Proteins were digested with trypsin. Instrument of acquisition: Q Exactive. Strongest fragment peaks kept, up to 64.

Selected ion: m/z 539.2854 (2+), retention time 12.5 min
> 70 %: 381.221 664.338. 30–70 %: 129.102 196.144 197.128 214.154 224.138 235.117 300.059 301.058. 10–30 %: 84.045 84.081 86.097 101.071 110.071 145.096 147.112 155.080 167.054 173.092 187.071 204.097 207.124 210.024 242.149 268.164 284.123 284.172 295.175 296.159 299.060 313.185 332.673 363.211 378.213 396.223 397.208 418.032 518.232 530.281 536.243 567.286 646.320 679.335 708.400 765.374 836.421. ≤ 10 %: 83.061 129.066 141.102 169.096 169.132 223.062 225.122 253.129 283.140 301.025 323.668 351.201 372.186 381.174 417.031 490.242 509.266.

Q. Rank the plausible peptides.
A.
* QLATPGEPHK, very high, 99%

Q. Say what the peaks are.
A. y6 = 664.34, y3 = 381.22, a2 = 214.15, PH internal = 235.12, y1-H2O = 129.10, b2-H2O = 224.14, AT-CO internal = 145.10, y6(2+) = 332.67, y8 = 836.42, imm K-NH3 = 84.08, y1 = 147.11, b2 = 242.15, y3-H2O = 363.21, b3-NH3 = 296.16, PGE internal = 284.12, a1 = 101.07, imm H = 110.07, PG internal = 155.08, b3-H2O = 295.18, b3 = 313.19, b7-H2O = 679.34, GE internal = 187.07, PH-CO internal = 207.12, AT internal = 173.09, imm E-H2O = 84.05, PGEPH internal = 518.23, b4-H2O = 396.22, b4-NH3 = 397.21, precursor-H2O(2+) = 530.28, imm L/I = 86.10, y5 = 567.29, y2 = 284.17, b2-NH3 = 225.12, PGEP internal = 381.17, y6-H2O(2+) = 323.67